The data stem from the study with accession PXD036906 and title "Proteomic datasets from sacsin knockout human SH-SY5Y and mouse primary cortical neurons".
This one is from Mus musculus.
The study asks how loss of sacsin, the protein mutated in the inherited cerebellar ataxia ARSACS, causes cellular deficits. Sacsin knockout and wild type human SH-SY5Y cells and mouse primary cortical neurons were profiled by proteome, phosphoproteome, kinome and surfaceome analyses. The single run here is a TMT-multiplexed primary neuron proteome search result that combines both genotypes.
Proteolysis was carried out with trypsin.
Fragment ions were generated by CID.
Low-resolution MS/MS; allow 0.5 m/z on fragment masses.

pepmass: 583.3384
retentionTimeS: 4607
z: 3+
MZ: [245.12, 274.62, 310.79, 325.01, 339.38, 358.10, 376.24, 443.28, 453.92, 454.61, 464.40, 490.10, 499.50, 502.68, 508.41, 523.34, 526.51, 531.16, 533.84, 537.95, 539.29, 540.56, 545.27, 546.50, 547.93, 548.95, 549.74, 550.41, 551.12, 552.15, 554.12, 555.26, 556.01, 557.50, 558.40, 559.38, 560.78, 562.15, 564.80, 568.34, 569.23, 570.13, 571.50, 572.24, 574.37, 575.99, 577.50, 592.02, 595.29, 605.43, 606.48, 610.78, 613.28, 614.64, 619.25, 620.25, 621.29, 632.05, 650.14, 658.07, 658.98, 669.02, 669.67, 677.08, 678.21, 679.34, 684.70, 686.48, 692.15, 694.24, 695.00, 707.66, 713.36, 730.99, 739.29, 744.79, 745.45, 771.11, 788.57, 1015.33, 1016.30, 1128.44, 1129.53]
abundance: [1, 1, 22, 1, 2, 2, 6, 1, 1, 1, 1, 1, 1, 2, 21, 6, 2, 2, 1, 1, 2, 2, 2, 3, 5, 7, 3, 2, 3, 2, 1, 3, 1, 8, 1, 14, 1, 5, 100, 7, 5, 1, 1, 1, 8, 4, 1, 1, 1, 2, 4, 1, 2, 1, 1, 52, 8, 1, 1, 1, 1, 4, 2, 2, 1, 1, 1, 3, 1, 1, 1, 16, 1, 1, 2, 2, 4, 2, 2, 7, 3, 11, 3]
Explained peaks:
* 376.24 = y1
* 523.34 = y2
* 620.25 = y3
* 310.79 = y3(2+)
* 559.38 = b3
* 1015.33 = b7
* 508.41 = b7(2+)
* 1128.44 = b8
* 564.80 = b8(2+)
* 621.29 = y3 isotope
* 1016.30 = b7 isotope
* 1129.53 = b8 isotope
Candidate sequences:
1) [TMT6plex]-NNTVIDELPFK[TMT6plex], confident
Modifications: a TMT 6/10/11-plex tag on the N-terminus and a TMT 6/10/11-plex tag on K11 | Molecular formula: C74[13C]8H132N16[15N]2O23 | Precursor error: +0.7 ppm | Bonds covered: 5 of 10 | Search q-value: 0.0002 | Species: Mus musculus | Neutral mass: 1746.993 Da | Order taken from the database: N1-T3, V4-E7